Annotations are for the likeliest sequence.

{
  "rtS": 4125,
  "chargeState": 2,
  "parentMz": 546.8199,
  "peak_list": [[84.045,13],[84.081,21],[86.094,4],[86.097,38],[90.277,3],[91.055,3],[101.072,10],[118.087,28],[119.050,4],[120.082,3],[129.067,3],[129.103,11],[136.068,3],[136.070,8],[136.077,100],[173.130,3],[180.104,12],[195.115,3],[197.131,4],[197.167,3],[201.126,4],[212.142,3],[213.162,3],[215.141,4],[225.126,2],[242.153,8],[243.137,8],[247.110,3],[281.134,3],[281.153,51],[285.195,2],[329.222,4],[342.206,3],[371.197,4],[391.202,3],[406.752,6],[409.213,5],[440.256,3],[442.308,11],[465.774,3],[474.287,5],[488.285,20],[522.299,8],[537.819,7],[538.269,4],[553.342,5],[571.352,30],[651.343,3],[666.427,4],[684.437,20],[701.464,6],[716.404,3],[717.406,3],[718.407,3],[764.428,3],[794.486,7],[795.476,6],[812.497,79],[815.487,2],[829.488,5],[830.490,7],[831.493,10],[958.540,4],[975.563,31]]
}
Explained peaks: 118.087: y1+, 281.153: y2+, 409.213: y3+, 522.299: y4+, 651.343: y5+, 764.428: y6+, 329.222: b3+, 442.308: b4+, 571.352: b5+, 684.437: b6+, 812.497: b7+, 406.752: b7++, 975.563: b8+, 488.285: b8++, 391.202: y3-H2O+, 212.142: b2-H2O+, 553.342: b5-H2O+, 666.427: b6-H2O+, 794.486: b7-H2O+, 795.476: b7-NH3+, 958.540: b8-NH3+, 537.819: precursor-H2O++, 173.130: int TV-CO, 201.126: int TV, 213.162: int VL, 215.141: int LE-CO, 225.126: int LE-H2O, 242.153: int LQ, 243.137: int LE, 342.206: int VLE, 371.197: int ELQ, 84.045: imm(E-H2O), 84.081: imm(K-NH3), 86.097: imm(L/I), 101.072: imm(Q), 136.077: imm(Y)
Suggested sequence: KTVLELQYV
Match probability: 99%
Modified residues: none; Molecular formula: C51H85N11O15; Calculated monoisotopic mass: 1091.6227 Da; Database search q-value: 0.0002; Protein match: Caprin-1 (CAPRIN1, Q14444); Location: 147-155; Precursor neutral mass: 1091.625 Da; Order not fixed by the main ion series: K1-V3

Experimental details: Sample: Homo sapiens. Protease digestion: not performed. The instrument in this experiment was Orbitrap Fusion; ions were fragmented by HCD.